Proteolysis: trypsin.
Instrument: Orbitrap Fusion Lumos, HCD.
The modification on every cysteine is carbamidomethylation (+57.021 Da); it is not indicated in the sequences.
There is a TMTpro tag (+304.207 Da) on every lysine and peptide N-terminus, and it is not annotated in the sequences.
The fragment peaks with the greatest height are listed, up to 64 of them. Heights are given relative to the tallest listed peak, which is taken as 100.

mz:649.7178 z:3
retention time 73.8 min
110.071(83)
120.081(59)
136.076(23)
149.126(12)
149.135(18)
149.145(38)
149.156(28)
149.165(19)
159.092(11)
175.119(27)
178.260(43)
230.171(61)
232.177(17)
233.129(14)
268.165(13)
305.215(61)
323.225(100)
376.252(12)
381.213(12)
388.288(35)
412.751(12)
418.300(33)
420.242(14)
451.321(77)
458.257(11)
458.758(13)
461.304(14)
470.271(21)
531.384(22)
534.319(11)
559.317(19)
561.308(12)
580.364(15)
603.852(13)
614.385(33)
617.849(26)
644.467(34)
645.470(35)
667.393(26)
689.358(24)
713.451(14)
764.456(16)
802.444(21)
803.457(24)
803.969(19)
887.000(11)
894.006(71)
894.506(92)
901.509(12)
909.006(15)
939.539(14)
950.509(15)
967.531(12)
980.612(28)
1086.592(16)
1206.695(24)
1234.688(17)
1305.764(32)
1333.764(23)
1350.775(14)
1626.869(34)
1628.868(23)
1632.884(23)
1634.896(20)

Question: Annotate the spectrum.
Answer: [(614.385, "y2"), (713.451, "y3"), (980.612, "y6"), (764.456, "y10++"), (420.242, "b1"), (967.531, "b5"), (561.308, "b7++"), (1234.688, "b8"), (617.849, "b8++"), (1333.764, "b9"), (667.393, "b9++"), (559.317, "b2-NH3"), (950.509, "b5-NH3"), (939.539, "a5"), (1206.695, "a8"), (1305.764, "a9"), (268.165, "int. PGL"), (120.081, "F immonium"), (136.076, "Y immonium"), (305.215, "intact tag")]

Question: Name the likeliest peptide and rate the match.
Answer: DRPFFPGLVKY
How sure: fairly confident, 95%

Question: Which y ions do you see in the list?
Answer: y2, y3, y6 and y10.

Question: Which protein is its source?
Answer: Nucleoside diphosphate kinase B (Nme2, Q01768), residues 57 to 67; the same sequence is also encoded elsewhere (other genes: 2).

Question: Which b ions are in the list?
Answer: b1, b5, b7, b8 and b9.

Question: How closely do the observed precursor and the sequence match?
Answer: The m/z should be 649.7164 in theory, so the error is +2.1 ppm.